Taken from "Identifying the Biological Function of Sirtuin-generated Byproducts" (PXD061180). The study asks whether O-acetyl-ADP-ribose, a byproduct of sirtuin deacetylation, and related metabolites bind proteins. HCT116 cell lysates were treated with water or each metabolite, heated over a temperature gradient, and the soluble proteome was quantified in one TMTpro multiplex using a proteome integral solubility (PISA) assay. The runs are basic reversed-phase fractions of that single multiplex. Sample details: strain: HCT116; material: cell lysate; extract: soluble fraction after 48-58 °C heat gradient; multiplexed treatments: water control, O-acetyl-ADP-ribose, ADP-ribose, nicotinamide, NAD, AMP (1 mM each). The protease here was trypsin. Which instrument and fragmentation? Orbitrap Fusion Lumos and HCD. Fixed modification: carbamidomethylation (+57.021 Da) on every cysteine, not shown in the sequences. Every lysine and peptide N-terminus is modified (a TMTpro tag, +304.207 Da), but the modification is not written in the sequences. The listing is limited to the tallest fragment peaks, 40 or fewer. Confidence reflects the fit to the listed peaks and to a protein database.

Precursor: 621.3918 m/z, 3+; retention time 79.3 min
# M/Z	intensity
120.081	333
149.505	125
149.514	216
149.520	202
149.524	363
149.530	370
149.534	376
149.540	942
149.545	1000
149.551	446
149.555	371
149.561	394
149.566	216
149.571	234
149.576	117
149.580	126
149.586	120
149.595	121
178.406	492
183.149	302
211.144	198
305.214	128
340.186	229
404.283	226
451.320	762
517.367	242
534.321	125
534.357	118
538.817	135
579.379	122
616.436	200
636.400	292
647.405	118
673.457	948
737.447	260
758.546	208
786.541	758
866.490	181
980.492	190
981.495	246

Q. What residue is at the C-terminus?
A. It is lysine (K).

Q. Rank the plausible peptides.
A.
- VLVGIPLETGQK 99%

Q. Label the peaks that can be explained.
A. {"451.320": "y1", "579.379": "y2", "636.400": "y3", "737.447": "y4", "866.490": "y5", "538.817": "y7 2+", "404.283": "b1", "517.367": "b2", "616.436": "b3", "673.457": "b4", "786.541": "b5", "758.546": "a5", "340.186": "int. PLE", "305.214": "cleaved tag"}